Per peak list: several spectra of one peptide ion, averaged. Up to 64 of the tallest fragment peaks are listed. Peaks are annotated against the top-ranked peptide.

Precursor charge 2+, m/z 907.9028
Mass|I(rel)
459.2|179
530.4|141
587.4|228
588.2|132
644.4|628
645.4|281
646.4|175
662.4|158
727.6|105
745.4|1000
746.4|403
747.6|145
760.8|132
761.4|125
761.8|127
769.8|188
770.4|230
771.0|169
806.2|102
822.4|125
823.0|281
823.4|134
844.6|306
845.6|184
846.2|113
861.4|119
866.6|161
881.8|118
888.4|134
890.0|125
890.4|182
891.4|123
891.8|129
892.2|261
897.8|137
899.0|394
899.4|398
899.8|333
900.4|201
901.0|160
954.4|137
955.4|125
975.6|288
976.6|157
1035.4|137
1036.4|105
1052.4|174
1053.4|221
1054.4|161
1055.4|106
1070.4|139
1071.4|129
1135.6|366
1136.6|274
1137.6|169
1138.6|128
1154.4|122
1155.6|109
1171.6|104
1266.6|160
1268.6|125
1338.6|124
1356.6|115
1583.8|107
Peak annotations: 459.2 = y4, 530.4 = y5, 587.4 = y6, 644.4 = y7, 645.4 = y7 iso1, 662.4 = b6-18, 745.4 = y8, 746.4 = y8 iso1, 822.4 = b7-18, 823.4 = b7-17, 844.6 = y9, 845.6 = y9 iso1, 899.0 = parent-18(2+), 954.4 = b8-17, 975.6 = y10, 976.6 = y10 iso1, 1052.4 = b9-18, 1053.4 = b9-17, 1054.4 = b9-17 iso1, 1070.4 = b9, 1135.6 = y11, 1136.6 = y11 iso1, 1154.4 = b10-17, 1155.6 = b10-17 iso1, 1171.6 = b10, 1266.6 = y12, 1268.6 = b12-17, 1338.6 = b13-18, 1356.6 = b13, 1583.8 = b15
Candidates, best first:
1) FETGNMC(cam)MVTGGANLGR, 99%
Modifications: carbamidomethylation on C7
Chemical formula: C73H119N23O25S3
Monoisotopic mass: 1813.7910 Da
Matched intensity: 56%
Cleavages seen: 10 of 16
Organism: Danio rerio
Order not fixed by the main ion series: F1-N5, N14-L15, G16-R17

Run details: The sample analysed here came from Danio rerio. The spectra were recorded with CID fragmentation. Fragment tolerance: 0.5 m/z.